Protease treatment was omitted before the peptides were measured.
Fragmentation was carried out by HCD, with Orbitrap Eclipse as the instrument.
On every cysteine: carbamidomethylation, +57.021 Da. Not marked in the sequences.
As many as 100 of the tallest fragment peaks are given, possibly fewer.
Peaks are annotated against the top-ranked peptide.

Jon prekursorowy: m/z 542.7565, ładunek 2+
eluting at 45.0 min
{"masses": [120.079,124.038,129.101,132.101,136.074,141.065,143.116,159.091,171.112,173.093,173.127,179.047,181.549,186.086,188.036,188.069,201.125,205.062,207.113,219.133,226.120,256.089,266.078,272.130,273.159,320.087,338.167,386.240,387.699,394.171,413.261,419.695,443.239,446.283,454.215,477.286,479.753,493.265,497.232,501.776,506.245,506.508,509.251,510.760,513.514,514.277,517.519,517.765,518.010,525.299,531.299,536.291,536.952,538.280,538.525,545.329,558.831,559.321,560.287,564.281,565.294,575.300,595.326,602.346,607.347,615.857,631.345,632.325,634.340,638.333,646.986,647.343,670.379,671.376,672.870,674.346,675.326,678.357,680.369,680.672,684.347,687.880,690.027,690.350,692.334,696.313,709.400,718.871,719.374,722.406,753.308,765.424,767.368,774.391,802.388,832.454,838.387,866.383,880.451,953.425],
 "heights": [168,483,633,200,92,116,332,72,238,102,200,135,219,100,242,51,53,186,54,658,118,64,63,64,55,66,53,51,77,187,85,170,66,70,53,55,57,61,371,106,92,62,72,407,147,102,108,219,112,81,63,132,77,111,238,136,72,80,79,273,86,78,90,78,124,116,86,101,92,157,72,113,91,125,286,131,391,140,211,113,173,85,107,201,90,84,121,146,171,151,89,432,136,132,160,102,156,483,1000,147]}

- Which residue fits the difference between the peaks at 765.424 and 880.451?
  That is a gap of 115.027, so it matches aspartate (D) (residue mass 115.027).

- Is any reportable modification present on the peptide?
  Yes, this peptide has oxidation on M2.

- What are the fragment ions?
  132.101 (y1+ +L), 219.133 (y2+ +S), 765.424 (y7+), 880.451 (y8+ +D), 205.062 (b2+ +GM[+15.9949]), 320.087 (b3+ +D), 753.308 (b7+), 866.383 (b8+ +I), 953.425 (b9+ +S), 201.125 (y2-H2O+), 141.065 (b2-CH4SO+), 802.388 (b8-CH4SO+), 838.387 (a8+), 510.760 (p-CH4SO++), 136.074 (imm. Y)

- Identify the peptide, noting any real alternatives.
  * GM[+15.9949]DGYRGISL, probability 0.98